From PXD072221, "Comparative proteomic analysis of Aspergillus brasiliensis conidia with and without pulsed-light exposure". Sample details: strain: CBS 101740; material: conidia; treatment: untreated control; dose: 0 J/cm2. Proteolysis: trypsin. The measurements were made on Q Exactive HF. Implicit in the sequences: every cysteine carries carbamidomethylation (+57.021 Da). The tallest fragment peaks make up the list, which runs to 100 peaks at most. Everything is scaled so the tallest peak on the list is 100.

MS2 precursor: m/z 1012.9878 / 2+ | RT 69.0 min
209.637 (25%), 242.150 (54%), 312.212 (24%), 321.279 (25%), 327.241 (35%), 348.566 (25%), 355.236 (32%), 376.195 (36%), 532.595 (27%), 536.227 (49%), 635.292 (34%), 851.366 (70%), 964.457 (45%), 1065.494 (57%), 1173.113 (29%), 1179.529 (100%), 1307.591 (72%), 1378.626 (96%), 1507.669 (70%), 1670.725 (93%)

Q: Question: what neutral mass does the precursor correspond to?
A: Mass (neutral) 2023.961 Da, computed as (m/z − 1.00728) × 2.

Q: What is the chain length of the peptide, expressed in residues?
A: 19 residues long.

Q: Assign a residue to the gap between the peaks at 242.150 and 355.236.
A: The residue matching the gap of 113.086 is leucine or isoleucine (L/I), residue mass 113.084.

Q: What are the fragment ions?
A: 376.20: y4, 536.23: y5, 635.29: y6, 851.37: y8, 964.46: y9, 1065.49: y10, 1179.53: y11, 1307.59: y12, 1378.63: y13, 1507.67: y14, 1670.73: y15, 242.15: b3, 355.24: b4, 327.24: a4

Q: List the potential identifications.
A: AGLIYEAQNTLSEVCGSGR (very high, 99%)

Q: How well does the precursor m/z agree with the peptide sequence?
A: Against the calculated m/z of 1012.9889, the error is -1.1 ppm.